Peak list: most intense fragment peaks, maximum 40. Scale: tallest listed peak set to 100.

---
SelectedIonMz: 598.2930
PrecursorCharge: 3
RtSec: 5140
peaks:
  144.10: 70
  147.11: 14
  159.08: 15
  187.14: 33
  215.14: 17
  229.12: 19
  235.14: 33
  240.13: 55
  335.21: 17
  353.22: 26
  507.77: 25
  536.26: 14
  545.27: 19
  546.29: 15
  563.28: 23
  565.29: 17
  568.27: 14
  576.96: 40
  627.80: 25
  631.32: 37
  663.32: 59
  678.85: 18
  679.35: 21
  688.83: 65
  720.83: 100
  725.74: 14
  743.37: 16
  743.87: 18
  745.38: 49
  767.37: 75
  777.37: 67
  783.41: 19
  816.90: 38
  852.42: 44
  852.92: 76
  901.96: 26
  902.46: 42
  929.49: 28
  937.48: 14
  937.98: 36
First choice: [Gln->pyro-Glu]-QKIDAENALM[Oxidation]DAYRR, high
PTMs: cyclisation to pyroglutamate on the N-terminus and oxidation on M10 | Theoretical neutral mass: 1791.8574 Da | Matched intensity: 42% | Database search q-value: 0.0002 | From protein: SDR family oxidoreductase (WMQ36_17300, A0ABV1D8M0) | Location: 125-139 | Organism: Enterocloster hominis | Residues the ladder does not order: Q1-K2, N7-R15
Explained peaks: 563.28 [y9++]; 627.80 [y10++ +E]; 663.32 [y11++ +A]; 720.83 [y12++ +D]; 777.37 [y13++ +I]; 240.13 [b2+ +[Gln->pyro-Glu]-QK]; 353.22 [b3+ +I]; 631.32 [y11-CH4SO++]; 688.83 [y12-CH4SO++]; 745.38 [y13-CH4SO++]; 335.21 [b3-H2O+]; 576.96 [precursor-CH4SO+++]

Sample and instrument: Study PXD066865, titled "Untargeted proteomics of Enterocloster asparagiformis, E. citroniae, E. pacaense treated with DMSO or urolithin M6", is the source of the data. Proteolytic enzyme: trypsin. MS/MS acquired on Orbitrap Fusion.